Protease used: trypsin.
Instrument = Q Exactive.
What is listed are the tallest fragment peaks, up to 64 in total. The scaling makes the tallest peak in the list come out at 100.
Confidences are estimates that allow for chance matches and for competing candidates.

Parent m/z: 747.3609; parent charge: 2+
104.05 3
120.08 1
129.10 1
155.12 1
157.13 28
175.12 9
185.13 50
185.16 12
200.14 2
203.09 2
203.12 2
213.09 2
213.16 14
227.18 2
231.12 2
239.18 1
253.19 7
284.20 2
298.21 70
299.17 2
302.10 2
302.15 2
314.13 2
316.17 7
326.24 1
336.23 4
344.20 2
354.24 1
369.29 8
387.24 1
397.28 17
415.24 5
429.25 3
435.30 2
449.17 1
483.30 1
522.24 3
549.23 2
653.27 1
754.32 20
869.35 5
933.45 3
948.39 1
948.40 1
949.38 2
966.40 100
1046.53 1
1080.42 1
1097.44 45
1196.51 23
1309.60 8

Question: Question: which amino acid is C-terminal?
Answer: Arginine (R)

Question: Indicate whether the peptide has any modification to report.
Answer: Modifications to report: none.

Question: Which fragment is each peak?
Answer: 175.12: y1 +R; 522.24: y4 +SME; 653.27: y5 +M; 754.32: y6 +T; 869.35: y7 +D; 966.40: y8 +P; 1097.44: y9 +M; 549.23: y9^2; 1196.51: y10 +V; 1309.60: y11 +L; 185.13: b2 +AI; 298.21: b3 +L; 397.28: b4 +V; 948.39: y8-H2O; 949.38: y8-NH3; 1080.42: y9-NH3; 157.13: a2; 369.29: a4; 185.16: internal LV-CO; 203.12: internal VM-CO; 213.09: internal PD; 213.16: internal LV; 227.18: internal IL; 231.12: internal VM; 314.13: internal PDT; 326.24: internal ILV; 344.20: internal LVM; 104.05: imm. M

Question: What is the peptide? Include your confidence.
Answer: AILVMPDTMSMER
Probability correct: 0.99

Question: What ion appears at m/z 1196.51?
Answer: Peak m/z 1196.51 -> y10: the last 10 residues (VMPDTMSMER), charge 1+.